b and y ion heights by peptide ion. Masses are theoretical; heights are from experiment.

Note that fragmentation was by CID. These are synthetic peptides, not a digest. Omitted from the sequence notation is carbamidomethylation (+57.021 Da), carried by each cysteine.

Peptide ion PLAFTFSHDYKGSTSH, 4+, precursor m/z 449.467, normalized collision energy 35
156.077 8 y1
211.144 11 b2
243.109 2 y2
282.181 4 b3
308.656 2 y6^2
344.156 9 y3
373.500 8 y10^3
390.188 87 y7^2
422.523 4 y11^3
429.250 6 b4
431.188 7 y4
436.552 7 b11^3
456.206 5 y12^3
484.570 2 b13^3
488.210 22 y5
505.228 20 y13^3
508.745 48 b9^2
516.231 15 y9^2
518.253 2 b14^3
528.907 100 y14^3
547.263 7 b15^3
559.747 30 y10^2
566.602 36 y15^3
590.277 2 b10^2
616.305 2 y6
633.281 18 y11^2
654.325 4 b11^2
677.366 3 b6
683.805 17 y12^2
757.339 7 y13^2
779.368 1 y7
792.857 2 y14^2
894.395 1 y8

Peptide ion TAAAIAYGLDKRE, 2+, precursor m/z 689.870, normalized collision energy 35
244.129 13 b3
304.162 7 y2
315.166 17 b4
359.198 2 y6^2
428.250 15 b5
432.257 95 y3
440.730 5 y7^2
476.248 9 y8^2
499.287 13 b6
532.790 15 y9^2
538.293 2 b11^2
547.283 13 y4
568.309 31 y10^2
603.828 32 y11^2
616.343 61 b12^2
639.346 8 y12^2
660.367 18 y5
662.351 17 b7
717.389 56 y6
719.372 10 b8
832.456 11 b9
880.452 69 y7
947.483 30 b10
951.489 100 y8
1064.573 30 y9
1075.578 2 b11
1135.611 15 y10
1206.648 4 y11
1231.679 1 b12

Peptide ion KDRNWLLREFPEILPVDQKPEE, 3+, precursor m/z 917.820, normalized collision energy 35
373.172 2 y6^2
374.156 13 y3
407.222 2 b6^2
502.251 2 y4
514.273 1 b4
527.774 2 y9^2
541.815 2 b8^2
584.316 2 y10^2
606.336 3 b9^2
630.309 7 y5
679.870 6 b10^2
697.364 2 y12^2
700.353 2 b5
728.396 4 b11^2
745.336 4 y6
770.898 13 y13^2
792.918 15 b12^2
813.437 5 b6
835.420 20 y14^2
844.405 23 y7
849.460 12 b13^2
906.002 25 b14^2
926.521 2 b7
941.457 7 y8
970.012 2 y16^2
1004.062 18 b16^2
1026.554 3 y17^2
1054.542 5 y9
1061.576 100 b17^2
1082.622 9 b8
1119.594 2 y18^2
1125.605 27 b18^2
1176.615 3 y19^2
1189.653 69 b19^2
1211.664 3 b9
1238.179 8 b20^2
1254.666 6 y20^2
1296.668 1 y11
1302.700 5 b21^2
1312.179 9 y21^2
1358.733 2 b10
1393.721 1 y12
1540.789 2 y13

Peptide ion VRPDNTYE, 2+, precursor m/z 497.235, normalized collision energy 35
148.060 18 y1
256.177 37 b2
311.124 37 y2
342.177 7 b6^2
412.171 5 y3
423.709 83 b7^2
447.701 2 y7^2
468.257 4 b4
526.214 2 y4
582.299 10 b5
683.347 69 b6
738.294 60 y6
846.410 100 b7

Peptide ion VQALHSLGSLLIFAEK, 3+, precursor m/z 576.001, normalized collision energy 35
228.134 17 b2
275.161 2 b5^2
276.155 4 y2
299.171 3 b3
304.176 2 y5^2
318.677 2 b6^2
347.193 10 y3
360.718 15 y6^2
375.219 6 b7^2
403.730 2 b8^2
412.255 2 b4
417.260 6 y7^2
447.246 12 b9^2
460.776 5 y8^2
489.287 3 y9^2
494.261 66 y4
503.788 38 b10^2
545.829 4 y10^2
549.314 5 b5
560.330 65 b11^2
589.345 3 y11^2
607.345 72 y5
616.872 28 b12^2
636.346 3 b6
657.874 4 y12^2
690.406 16 b13^2
714.417 9 y13^2
720.429 72 y6
725.924 9 b14^2
749.935 100 y14^2
790.446 12 b15^2
806.452 11 b8
813.964 13 y15^2
833.513 10 y7
893.484 12 b9
920.545 6 y8
977.567 14 y9
1006.568 11 b10
1090.651 2 y10
1119.652 5 b11

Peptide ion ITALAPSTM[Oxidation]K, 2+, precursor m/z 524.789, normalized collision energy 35
215.139 12 b2
286.176 10 b3
325.663 1 y6^2
382.205 1 y7^2
395.196 1 y3
399.260 16 b4
417.723 10 y8^2
468.247 10 y9^2
470.297 40 b5
482.228 2 y4
567.350 1 b6
579.281 100 y5
650.318 62 y6
763.402 20 y7
834.439 53 y8
902.465 2 b9
935.487 6 y9